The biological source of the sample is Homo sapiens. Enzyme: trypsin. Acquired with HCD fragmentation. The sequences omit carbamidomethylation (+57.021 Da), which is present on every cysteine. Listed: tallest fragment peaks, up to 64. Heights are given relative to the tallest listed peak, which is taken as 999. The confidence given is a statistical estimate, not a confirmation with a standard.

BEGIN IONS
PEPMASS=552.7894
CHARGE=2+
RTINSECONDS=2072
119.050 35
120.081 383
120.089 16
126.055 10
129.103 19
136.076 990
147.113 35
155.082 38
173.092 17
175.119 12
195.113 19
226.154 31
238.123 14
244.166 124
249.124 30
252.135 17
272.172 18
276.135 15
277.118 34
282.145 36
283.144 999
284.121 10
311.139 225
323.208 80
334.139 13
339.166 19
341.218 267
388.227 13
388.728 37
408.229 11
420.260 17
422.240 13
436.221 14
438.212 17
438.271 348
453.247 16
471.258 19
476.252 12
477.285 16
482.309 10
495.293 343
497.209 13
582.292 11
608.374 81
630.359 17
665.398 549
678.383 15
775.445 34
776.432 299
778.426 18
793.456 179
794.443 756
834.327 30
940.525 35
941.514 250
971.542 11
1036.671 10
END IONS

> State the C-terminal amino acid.
It is lysine (K).

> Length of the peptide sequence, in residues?
The peptide has 10 residues.

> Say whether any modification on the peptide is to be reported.
Yes: deamidation on Q3.

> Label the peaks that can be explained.
y1 +K 147.113; y2 +P 244.166; y3 +P 341.218; y4 +P 438.271; y5 +G 495.293; y6 +L 608.374; y7 +G 665.398; y8 +Q(+0.98) 794.443; y9 +F 941.514; y9 2+ 471.258; b2 +YF 311.139; b4 +Q(+0.98)G 497.209; y1-H2O 129.103; y2-H2O 226.154; y3-H2O 323.208; y4-H2O 420.260; a2 283.144; internal-GP 155.082; internal-PP 195.113; internal-FQ(+0.98)-CO 249.124; internal-GPP 252.135; internal-FQ(+0.98) 277.118; internal-FQ(+0.98)G 334.139; imm. F 120.081; imm. Y 136.076

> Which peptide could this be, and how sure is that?
YFQ(+0.98)GLGPPPK (almost certain)

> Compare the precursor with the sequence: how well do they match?
The computed m/z is 552.7898; the error is therefore -0.8 ppm.

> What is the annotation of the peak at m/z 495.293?
The annotation at m/z 495.293 is y5, which stands for the last 5 residues (GPPPK), charge 1+.

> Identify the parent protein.
Interferon regulatory factor 9 (IRF9, Q00978), residues 335 to 344.